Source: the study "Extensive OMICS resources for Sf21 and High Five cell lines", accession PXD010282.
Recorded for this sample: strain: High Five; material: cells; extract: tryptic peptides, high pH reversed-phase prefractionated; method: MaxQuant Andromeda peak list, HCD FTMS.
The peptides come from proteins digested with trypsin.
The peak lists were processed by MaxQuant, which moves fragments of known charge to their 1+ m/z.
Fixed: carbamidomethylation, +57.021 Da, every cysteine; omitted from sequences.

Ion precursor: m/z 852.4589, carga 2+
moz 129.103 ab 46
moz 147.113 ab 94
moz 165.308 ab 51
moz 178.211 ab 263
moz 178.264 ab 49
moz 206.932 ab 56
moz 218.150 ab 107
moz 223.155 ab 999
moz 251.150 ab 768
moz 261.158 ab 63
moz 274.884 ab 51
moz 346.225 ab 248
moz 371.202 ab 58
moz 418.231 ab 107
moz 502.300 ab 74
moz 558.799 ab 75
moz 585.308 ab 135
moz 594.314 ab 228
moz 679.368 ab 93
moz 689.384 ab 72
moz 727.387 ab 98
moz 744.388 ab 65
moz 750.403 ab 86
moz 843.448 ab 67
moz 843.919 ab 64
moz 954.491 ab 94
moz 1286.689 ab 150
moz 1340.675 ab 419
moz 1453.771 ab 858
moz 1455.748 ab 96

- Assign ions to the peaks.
  147.113 y1, 218.150 y2, 418.231 y4, 689.384 y7, 954.491 y9, 1340.675 y13, 1453.771 y14, 727.387 y14++, 251.150 b2, 558.799 b10++, 594.314 b11++, 1286.689 b12, 679.368 b13++, 129.103 y1-H2O, 346.225 b3-H2O, 585.308 b11-H2O++, 223.155 a2, 843.448 prec-H2O++

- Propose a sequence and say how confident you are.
  HILGSIEHQTAVAEAK
Estimated confidence: confident

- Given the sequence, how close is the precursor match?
  m/z (calc) = 852.4574; error = +1.8 ppm.